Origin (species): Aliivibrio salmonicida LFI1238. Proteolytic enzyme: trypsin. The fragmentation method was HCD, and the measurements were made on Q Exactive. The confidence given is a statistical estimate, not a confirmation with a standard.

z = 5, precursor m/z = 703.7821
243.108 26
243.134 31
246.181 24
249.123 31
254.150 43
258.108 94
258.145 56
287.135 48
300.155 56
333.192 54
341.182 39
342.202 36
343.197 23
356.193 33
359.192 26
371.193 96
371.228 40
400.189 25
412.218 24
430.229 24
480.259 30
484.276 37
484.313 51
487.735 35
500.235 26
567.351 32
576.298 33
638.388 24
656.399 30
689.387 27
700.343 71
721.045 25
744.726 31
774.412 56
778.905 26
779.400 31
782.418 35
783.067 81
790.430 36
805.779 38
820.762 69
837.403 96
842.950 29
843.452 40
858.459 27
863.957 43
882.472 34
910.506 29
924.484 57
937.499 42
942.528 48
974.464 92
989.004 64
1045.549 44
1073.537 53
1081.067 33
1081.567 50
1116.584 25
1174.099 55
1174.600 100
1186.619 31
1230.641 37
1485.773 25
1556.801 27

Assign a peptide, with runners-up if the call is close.
IITGVTASQALIDAAIEYKADALLVHHGYFWK
Probability: 99%

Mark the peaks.
internal IE = 243.134, internal DAA = 258.108, internal TGV = 258.145, internal ASQ = 287.135, internal IDA = 300.155, y2 = 333.192, internal LID = 342.202, internal TGVT = 359.192, internal IDAA = 371.193, internal ITGV = 371.228, y3 = 480.259, b5 = 484.313, y7^2 = 487.735, b6-18 = 567.351, b7-18 = 638.388, b7 = 656.399, y5 = 700.343, y18^3 = 721.045, y19^3 = 744.726, y13^2 = 778.905, y13^2 isotope = 779.400, y20^3 = 783.067, y21^3 = 820.762, y6 = 837.403, y14^2 = 842.950, y14^2 isotope = 843.452, y22^3 = 858.459, y15^2 = 924.484, b10 = 942.528, y7 = 974.464, y16^2 = 989.004, y17^2 = 1045.549, y8 = 1073.537, y18^2 = 1081.067, y18^2 isotope = 1081.567, y19^2 = 1116.584, y20^2 = 1174.099, y20^2 isotope = 1174.600, y9 = 1186.619, y21^2 = 1230.641, y12 = 1485.773, y13 = 1556.801

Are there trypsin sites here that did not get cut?
1, on the C-terminal side of K19.

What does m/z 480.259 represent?
m/z 480.259 corresponds to y3, i.e. the last 3 residues (FWK), charge 1+.

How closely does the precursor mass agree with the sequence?
+2.3 ppm, based on a calculated m/z of 703.7805.

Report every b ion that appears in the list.
b5, b7 and b10.